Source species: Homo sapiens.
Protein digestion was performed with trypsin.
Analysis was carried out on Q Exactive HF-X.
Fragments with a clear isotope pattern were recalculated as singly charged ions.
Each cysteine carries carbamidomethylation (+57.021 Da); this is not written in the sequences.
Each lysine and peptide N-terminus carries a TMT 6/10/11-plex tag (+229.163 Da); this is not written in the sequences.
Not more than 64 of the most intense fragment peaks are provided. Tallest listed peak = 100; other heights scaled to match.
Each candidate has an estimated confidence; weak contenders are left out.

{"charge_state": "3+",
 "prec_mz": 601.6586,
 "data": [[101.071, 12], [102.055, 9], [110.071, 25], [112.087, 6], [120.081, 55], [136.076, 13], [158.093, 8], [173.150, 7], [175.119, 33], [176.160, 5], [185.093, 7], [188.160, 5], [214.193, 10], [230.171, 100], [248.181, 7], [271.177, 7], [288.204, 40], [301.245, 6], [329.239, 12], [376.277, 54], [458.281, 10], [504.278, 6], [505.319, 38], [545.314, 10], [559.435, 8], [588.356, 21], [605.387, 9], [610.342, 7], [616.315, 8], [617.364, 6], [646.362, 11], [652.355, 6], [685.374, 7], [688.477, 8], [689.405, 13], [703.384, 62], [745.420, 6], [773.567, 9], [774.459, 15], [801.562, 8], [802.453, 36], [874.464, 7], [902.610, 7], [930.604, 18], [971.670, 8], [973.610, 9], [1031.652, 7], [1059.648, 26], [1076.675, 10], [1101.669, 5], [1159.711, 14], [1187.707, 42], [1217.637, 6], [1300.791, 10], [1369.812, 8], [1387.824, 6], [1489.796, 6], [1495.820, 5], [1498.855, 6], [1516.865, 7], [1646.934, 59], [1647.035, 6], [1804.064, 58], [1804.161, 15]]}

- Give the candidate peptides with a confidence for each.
  VESTGVFTTM[Oxidation]EK - high

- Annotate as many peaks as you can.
  E immonium at 102.055; F immonium at 120.081; intact tag at 230.171; a1 at 301.245; b1 at 329.239; y1 at 376.277; b2 at 458.281; y2 at 505.319; b3 at 545.314; y3-CH4SO at 588.356; b4 at 646.362; y3 at 652.355; b5-H2O at 685.374; y4-CH4SO at 689.405; b5 at 703.384; a6 at 774.459; b6 at 802.453

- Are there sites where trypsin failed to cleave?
  None.

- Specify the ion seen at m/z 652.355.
  The signal at m/z 652.355 is annotated y3: the last 3 residues (MEK), charge 1+.

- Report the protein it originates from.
  Glyceraldehyde-3-phosphate dehydrogenase (GAPDH, P04406), residues 96 to 107.